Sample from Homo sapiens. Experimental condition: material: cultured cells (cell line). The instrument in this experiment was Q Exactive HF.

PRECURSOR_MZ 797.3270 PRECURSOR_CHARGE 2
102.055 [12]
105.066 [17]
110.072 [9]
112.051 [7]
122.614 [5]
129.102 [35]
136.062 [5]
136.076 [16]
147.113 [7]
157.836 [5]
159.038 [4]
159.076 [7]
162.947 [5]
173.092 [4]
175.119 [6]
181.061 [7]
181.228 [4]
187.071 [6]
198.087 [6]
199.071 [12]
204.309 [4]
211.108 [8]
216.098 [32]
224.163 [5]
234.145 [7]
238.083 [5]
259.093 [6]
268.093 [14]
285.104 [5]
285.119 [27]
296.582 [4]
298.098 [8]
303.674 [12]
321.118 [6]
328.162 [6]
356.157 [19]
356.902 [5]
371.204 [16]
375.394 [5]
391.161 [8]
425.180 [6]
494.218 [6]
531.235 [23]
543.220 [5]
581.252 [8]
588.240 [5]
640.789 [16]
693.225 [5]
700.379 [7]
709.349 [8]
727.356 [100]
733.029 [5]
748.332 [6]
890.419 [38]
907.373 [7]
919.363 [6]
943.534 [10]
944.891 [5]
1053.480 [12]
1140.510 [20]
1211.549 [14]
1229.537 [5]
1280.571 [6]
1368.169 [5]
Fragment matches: 110.072 -> H immonium, 129.102 -> y1-H2O, 136.076 -> Y immonium, 147.113 -> y1, 159.076 -> AS internal, 198.087 -> b2-H2O, 199.071 -> b2-NH3, 216.098 -> b2, 234.145 -> y2, 285.119 -> b3-H3PO4, 298.098 -> C[+57.0215]H internal, 356.157 -> b4-H3PO4, 371.204 -> y3, 494.218 -> PVC[+57.0215]H internal, 531.235 -> y4, 581.252 -> PVC[+57.0215]HS internal, 640.789 -> y11-H3PO4^2, 709.349 -> y6-H2O, 727.356 -> y6, 748.332 -> precursor-H3PO4^2, 890.419 -> y7, 1053.480 -> y8, 1140.510 -> y9, 1211.549 -> y10, 1280.571 -> y11-H3PO4
Peptide call: SQS[+79.9663]ASYYPVC[+57.0215]HSK, probability 99%
Modified residues: phosphorylation on S3 and carbamidomethylation on C10; Formula: C65H97N18O25PS; Monoisotopic mass: 1592.6331 Da; Error: +4.0 ppm; Bond coverage: 10 of 12; Protein: Protein TANC2 (TANC2, Q9HCD6); Organism: Homo sapiens; Order not fixed by the main ion series: S1-Q2, P8-V9